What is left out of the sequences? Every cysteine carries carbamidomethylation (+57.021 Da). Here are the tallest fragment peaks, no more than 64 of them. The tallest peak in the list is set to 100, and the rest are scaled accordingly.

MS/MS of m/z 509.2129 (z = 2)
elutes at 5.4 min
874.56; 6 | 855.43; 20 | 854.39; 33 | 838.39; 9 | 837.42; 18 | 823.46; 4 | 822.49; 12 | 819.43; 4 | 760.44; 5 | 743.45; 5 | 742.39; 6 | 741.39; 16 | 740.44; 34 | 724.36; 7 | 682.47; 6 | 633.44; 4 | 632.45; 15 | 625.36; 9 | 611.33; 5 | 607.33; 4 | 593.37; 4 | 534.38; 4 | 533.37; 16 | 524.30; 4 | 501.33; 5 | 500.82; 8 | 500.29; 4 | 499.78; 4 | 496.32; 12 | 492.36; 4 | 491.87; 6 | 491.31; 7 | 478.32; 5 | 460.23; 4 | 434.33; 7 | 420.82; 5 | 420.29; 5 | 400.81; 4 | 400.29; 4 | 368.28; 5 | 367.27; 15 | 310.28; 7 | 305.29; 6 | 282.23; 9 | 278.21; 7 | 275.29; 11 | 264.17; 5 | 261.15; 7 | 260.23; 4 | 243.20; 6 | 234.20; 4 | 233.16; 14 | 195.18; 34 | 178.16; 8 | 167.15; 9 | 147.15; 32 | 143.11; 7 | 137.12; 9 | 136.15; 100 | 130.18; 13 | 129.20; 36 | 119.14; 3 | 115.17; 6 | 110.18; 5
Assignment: YNDEEGYK
Certainty: 99%
Lower-ranked matches: none
Bonds covered: 7 of 7 | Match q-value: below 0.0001 | Protein match: Ig family protein (Nmar_0231, A9A2Z9) | Taxon: Nitrosopumilus maritimus | Order not shown by the fragments: none
Fragment annotation: 129.20 = y1-H2O; 147.15 = y1; 260.23 = b2-H2O; 261.15 = b2-NH3; 278.21 = b2; 310.28 = y2; 367.27 = y3; 368.28 = y3+i; 478.32 = y4-H2O; 496.32 = y4; 500.29 = precursor-H2O^2; 607.33 = y5-H2O; 625.36 = y5; 740.44 = y6; 741.39 = y6+i; 837.42 = y7-NH3; 838.39 = y7-NH3+i; 854.39 = y7; 855.43 = y7+i

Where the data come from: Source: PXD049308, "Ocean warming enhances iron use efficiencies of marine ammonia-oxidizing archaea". Sampled organism(s): Nitrosopumilus maritimus SCM1. The study asks how growth temperature and iron availability interact to shape iron requirements and iron use efficiency in the marine ammonia-oxidizing archaeon Nitrosopumilus maritimus SCM1. Cultures were grown at 23, 27 and 32 °C under low-iron (250 nM) and high-iron (1.25 µM) conditions, and whole-cell proteomes were compared. Experimental condition: strain: SCM1; material: whole cells; medium: trace metal clean medium with 1 mM ammonia. Proteins were proteolysed with trypsin. MS instrument: Orbitrap Fusion. Expect fragment mass errors of up to 0.5 m/z.